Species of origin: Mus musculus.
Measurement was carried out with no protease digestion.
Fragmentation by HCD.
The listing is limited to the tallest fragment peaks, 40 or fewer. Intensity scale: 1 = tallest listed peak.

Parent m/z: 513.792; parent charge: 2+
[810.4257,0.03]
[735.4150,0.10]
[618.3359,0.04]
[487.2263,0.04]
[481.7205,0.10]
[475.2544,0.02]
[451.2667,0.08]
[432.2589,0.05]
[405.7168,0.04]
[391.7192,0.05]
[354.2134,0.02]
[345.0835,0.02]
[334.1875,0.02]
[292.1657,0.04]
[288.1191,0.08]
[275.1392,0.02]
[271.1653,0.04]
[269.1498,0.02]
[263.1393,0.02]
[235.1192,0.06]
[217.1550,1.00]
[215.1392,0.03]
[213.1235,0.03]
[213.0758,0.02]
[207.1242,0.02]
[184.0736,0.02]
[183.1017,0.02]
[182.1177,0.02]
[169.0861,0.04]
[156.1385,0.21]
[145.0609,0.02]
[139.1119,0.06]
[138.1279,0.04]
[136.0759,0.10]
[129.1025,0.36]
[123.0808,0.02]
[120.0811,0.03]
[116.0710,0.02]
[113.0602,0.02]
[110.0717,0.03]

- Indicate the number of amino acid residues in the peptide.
  9 amino acid residues.

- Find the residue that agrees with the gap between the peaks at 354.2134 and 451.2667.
  The two peaks differ by 97.0533; this matches proline (P), residue mass 97.0528.

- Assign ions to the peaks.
  217.1550: y2
136.0759: Imm-Y
735.4150: y7
451.2667: y4
235.1192: PH internal
432.2589: y8^2
405.7168: b7^2
292.1657: b2
110.0717: Imm-H
810.4257: b7
275.1392: b2-NH3
334.1875: PHV internal
207.1242: PH-CO internal
354.2134: y3

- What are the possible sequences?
  YKGVQPHVV
Posterior probability: 99%

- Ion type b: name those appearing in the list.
  b2 and b7.